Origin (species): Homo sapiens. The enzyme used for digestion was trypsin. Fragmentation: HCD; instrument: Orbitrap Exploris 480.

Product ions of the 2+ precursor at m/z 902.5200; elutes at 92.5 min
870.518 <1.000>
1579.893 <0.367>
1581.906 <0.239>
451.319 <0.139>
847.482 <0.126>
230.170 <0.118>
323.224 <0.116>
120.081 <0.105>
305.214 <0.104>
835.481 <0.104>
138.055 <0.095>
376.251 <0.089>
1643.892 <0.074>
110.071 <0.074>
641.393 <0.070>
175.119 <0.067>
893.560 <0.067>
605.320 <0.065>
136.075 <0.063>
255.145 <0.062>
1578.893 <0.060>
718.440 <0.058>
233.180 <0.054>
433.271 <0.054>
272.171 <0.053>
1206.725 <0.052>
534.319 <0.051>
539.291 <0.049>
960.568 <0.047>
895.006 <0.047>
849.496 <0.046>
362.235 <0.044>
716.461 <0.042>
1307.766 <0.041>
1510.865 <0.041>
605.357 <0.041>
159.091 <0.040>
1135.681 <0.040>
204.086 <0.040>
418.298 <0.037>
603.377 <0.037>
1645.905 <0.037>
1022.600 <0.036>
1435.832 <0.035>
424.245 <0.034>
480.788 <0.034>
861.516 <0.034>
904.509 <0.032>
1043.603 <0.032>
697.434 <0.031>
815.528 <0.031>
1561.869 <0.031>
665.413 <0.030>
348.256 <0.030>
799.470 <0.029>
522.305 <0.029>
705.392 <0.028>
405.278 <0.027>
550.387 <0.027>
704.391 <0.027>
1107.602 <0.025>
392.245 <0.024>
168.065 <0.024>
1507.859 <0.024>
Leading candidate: [TMTpro]-GATALELM[Oxidation]VLNVPR [0.90]
Modified residues: a TMTpro tag on the N-terminus and oxidation on M8 | Formula: C73[13C]7H139N19[15N]2O23S | Calculated monoisotopic mass: 1803.0249 Da | Mass error: +0.3 ppm | Intensity explained: 43% | Bonds covered: 10 of 13 | Protein: Coagulation factor VII (F7, P08709) | Residues: 351-364 | Measured neutral mass: 1803.025 Da | Order taken from the database: V9-V12
Peak assignments:
  870.52 precursor-CH4SO 2+
  847.48 b6
  305.21 cleaved tag
  175.12 y1
  893.56 y8-CH4SO
  255.15 y2-NH3
  718.44 b5
  433.27 b2
  272.17 y2
  1206.73 y11-CH4SO
  534.32 b3
  960.57 b7
  362.24 b1
  1307.77 y12-CH4SO
  605.36 b4
  1135.68 y10-CH4SO
  1022.60 y9-CH4SO
  1043.60 b8-CH4SO
  697.43 y6
  405.28 a2
  1107.60 b8